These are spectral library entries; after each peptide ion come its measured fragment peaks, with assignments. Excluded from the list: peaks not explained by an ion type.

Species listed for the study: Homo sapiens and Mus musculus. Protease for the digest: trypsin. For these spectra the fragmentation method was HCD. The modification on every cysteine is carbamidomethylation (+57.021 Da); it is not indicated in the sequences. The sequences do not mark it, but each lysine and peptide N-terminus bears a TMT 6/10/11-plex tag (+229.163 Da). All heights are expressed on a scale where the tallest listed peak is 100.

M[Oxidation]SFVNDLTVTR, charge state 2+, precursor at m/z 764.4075
120.081 2 imm. F
158.092 2 y1-NH3
175.119 13 y1
230.170 37 intact tag
259.140 5 y2-NH3
276.165 1 y2
375.233 2 y3
400.239 4 b2-CH4SO
476.280 2 y4
547.310 4 b3-CH4SO
589.366 21 y5
732.408 100 p-CH4SO++
818.433 3 y7
875.448 16 b6-CH4SO
917.508 2 y8
939.439 3 b6
988.526 3 b7-CH4SO
1064.573 8 y9
1089.569 3 b8-CH4SO
1151.605 8 y10
1153.567 2 b8
1335.667 2 b10-H2O
Confidence: 0.99

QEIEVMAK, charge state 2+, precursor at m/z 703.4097
230.170 100 intact tag
243.135 2 internal EI
330.234 23 a1
354.166 2 internal EIE-H2O
358.228 42 b1
360.158 1 internal EVM
372.178 2 internal EIE
376.275 39 y1
447.312 31 y2
459.276 17 a2
471.243 2 internal EIEV
487.271 64 b2
572.359 8 a3
578.353 42 y3
600.355 28 b3
677.421 29 y4
694.404 8 p-H2O++
694.897 14 p-NH3++
701.402 9 a4
729.397 66 b4
788.450 5 y5-H2O
800.468 5 a5
806.462 29 y5
811.440 2 b5-NH3
828.464 44 b5
919.545 22 y6
959.503 25 b6
1030.548 17 b7
1048.581 23 y7
Confidence: 0.99

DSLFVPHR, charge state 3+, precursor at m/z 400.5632
110.071 49 imm. H
112.086 3 imm. R-NH3
120.080 76 imm. F
158.092 11 y1-NH3
175.118 80 y1
205.119 6 y3++
230.169 100 intact tag
295.151 13 y2-NH3
312.176 24 y2
345.196 29 b1
392.206 11 y3-NH3
404.233 20 a2
409.229 65 y3
432.228 81 b2
508.296 6 y4
517.317 40 a3
545.313 61 b3
664.386 18 a4
692.380 18 b4
Confidence: 0.99

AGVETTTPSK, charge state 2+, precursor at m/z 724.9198
230.170 100 intact tag
273.213 10 a1
301.207 12 b1
330.235 2 a2
358.228 16 b2
376.276 28 y1
429.302 11 a3
457.296 14 b3
463.310 5 y2
542.350 3 y3-H2O
558.340 4 a4
560.360 43 y3
586.339 16 b4
659.395 4 a5
661.405 11 y4
687.387 10 b5
715.915 9 p-H2O++
762.454 8 y5
770.422 4 b6-H2O
788.436 11 b6
861.490 4 a7
863.501 7 y6
871.474 5 b7-H2O
889.481 15 b7
974.531 3 y7-H2O
992.537 9 y7
1148.624 6 y9
Confidence: 0.99

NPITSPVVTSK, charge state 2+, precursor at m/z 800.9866
169.133 4 internal PV-CO
183.149 10 internal PI-CO
197.128 6 internal PV
211.144 7 internal PI
230.169 100 intact tag
284.162 2 internal SPV
294.180 2 internal PIT-H2O
296.197 3 internal PVV
312.192 4 internal PIT
316.218 34 a1
344.213 86 b1
376.275 25 y1
385.206 3 internal TSPV
397.241 2 internal PVVT
399.222 4 internal PITS
413.266 2 a2
441.265 19 b2
463.307 19 y2
484.275 3 internal PVVTS
496.275 2 internal PITSP
526.354 15 a3
537.322 3 b3-NH3
554.349 23 b3
564.354 35 y3
595.343 3 internal PITSPV
627.402 4 a4
637.384 3 b4-H2O
655.396 18 b4
663.422 23 y4
714.433 5 a5
724.417 8 b5-H2O
725.407 2 b5-NH3
742.429 17 b5
762.487 3 y5
821.468 2 b6-H2O
859.543 40 y6
910.559 2 a7
938.545 10 b7
946.573 20 y7
1037.614 6 b8
1047.622 20 y8
1138.655 2 b9
1160.705 3 y9
1239.754 3 y10-H2O
1257.756 22 y10
Confidence: 0.99